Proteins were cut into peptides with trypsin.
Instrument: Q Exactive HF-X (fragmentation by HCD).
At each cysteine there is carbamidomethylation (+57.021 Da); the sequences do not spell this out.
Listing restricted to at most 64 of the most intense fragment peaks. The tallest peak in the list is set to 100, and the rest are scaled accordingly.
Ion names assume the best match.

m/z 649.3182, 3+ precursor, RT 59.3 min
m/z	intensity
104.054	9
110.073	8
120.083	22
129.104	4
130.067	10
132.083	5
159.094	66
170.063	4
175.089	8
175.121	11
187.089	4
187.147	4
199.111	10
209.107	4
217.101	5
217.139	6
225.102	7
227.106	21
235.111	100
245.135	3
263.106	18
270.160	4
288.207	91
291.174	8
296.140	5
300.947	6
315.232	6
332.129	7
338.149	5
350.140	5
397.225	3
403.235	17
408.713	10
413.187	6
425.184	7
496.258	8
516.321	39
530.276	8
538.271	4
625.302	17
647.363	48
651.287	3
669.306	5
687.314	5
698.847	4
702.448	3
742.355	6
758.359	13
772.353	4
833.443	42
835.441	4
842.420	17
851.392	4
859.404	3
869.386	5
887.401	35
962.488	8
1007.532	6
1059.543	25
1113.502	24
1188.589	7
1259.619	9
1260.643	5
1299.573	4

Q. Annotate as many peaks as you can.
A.
175.121  y1
288.207  y2
403.235  y3
516.321  y4
647.363  y5
833.443  y6
962.488  y7
1059.543  y8
530.276  y8++
1188.589  y9
1259.619  y10
698.847  y11++
742.355  y12++
842.420  y14++
263.106  b2
350.140  b3
687.314  b6
758.359  b7
887.401  b8
1113.502  b10
1299.573  b11
772.353  b13++
408.713  y6-NH3++
332.129  b3-H2O
669.306  b6-H2O
869.386  b8-H2O
235.111  a2
859.404  a8
199.111  int EP-CO
209.107  int HA
217.139  int ML-CO
225.102  int SH
227.106  int EP
245.135  int ML
296.140  int SHA
338.149  int HAE
413.187  int PEW
425.184  int SHAE
104.054  imm. M
110.073  imm. H
120.083  imm. F
159.094  imm. W

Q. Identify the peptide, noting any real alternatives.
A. DFSLSHAEPEWMLDLR
Reliability: secure, 99%

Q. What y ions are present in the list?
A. y1, y2, y3, y4, y5, y6, y7, y8, y9, y10, y11, y12 and y14.

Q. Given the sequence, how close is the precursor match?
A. Since the calculated m/z is 649.3086, the error works out to +14.8 ppm.

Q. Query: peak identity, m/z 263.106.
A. m/z 263.106 is labelled b2, which refers to the first 2 residues (DF), charge 1+.

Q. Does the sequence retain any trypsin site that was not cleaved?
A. There are none.